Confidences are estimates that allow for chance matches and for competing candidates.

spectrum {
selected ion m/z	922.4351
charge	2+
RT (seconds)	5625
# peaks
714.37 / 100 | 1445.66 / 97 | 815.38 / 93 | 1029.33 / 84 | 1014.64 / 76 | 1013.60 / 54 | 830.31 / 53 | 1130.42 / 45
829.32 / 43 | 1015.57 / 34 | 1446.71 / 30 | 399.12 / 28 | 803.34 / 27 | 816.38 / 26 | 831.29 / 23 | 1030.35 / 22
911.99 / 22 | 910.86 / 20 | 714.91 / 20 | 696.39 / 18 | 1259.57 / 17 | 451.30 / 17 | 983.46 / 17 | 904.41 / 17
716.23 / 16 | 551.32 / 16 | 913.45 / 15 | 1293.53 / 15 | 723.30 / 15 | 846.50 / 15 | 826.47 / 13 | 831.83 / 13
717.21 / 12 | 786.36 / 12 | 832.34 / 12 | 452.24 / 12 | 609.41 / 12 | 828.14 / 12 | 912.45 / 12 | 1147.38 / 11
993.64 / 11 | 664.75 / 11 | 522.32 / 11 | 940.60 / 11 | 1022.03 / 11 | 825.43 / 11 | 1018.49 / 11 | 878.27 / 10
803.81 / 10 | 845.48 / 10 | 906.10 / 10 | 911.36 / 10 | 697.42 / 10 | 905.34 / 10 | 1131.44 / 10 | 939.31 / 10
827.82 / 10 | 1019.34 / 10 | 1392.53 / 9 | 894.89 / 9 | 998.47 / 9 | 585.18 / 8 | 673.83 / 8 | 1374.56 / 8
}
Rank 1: (tmtpro)-FVYTPAM(ox)ESVC(cam)GY (near certain)
Formula: C77[13C]7H123N15[15N]2O25S2; Theoretical neutral mass: 1842.8493 Da; Precursor error: +3.4 ppm; Matched intensity: 48%; Protein's organism: Macaca mulatta
Peak annotations: 399.12 y3, 452.24 b1, 551.32 b2, 585.18 y5, 696.39 b3-18, 697.42 b3-18+i, 714.37 b3, 815.38 b4, 816.38 b4+i, 912.45 b5, 913.45 prec-18(2+), 983.46 b6, 1029.33 y9, 1030.35 y9+i, 1130.42 y10, 1131.44 y10+i, 1259.57 b8, 1293.53 y11, 1392.53 y12, 1445.66 b10, 1446.71 b10+i

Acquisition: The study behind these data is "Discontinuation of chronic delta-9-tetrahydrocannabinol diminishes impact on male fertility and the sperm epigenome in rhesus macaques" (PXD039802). Sample source (organism): Macaca mulatta. Recorded for this sample: run type: fraction series; material: seminal fluid; mixed conditions: pre-THC, moderate THC, heavy THC and post-discontinuation samples plus pooled reference. Proteins were cut into peptides with trypsin. Instrument used: Orbitrap Fusion. Fragments were measured at unit resolution, so match them within 0.5 m/z.